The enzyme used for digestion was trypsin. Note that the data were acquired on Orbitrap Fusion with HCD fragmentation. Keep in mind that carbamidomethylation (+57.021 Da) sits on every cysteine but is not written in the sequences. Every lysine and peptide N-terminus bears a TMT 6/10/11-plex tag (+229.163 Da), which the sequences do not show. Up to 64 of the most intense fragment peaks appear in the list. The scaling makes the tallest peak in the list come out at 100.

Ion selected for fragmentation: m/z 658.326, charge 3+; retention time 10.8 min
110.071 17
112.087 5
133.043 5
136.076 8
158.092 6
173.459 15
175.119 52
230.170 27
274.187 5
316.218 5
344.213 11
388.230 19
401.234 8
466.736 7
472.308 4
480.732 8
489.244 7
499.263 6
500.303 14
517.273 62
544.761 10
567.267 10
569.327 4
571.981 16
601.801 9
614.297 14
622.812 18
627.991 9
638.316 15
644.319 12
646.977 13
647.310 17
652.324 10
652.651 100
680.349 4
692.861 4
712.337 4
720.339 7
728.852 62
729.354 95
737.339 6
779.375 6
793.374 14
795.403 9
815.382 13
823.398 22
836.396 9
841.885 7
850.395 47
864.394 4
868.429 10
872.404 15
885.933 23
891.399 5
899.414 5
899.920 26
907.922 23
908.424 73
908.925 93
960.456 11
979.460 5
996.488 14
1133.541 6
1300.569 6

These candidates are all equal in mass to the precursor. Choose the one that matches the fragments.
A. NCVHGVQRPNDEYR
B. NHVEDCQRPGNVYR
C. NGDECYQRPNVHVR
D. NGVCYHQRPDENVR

It is D, NGVCYHQRPDENVR. How many b and y ions match? 4 for A, 4 for B, 8 for C and 19 for D.

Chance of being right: 0.99
Peaks accounted for: 110.071: Imm-H; 112.087: Imm-R-NH3; 133.043: Imm-C(cam); 136.076: Imm-Y; 158.092: y1-NH3; 175.119: y1; 230.170: tag ion; 274.187: y2; 316.218: a1; 344.213: b1; 388.230: y3; 401.234: b2; 472.308: a3; 480.732: b6++; 499.263: y4-H2O; 500.303: b3; 517.273: y4; 544.761: b7++; 622.812: b8++; 652.324: p-H2O+++; 652.651: p-NH3+++; 720.339: b10-NH3++; 728.852: b10++; 729.354: y6; 737.339: y11++; 793.374: b11++; 795.403: a5; 815.382: y13++; 823.398: b5; 841.885: b12-NH3++; 850.395: b12++; 868.429: y7-NH3; 899.920: b13++; 960.456: b6; 996.488: y8-NH3; 1133.541: y9-NH3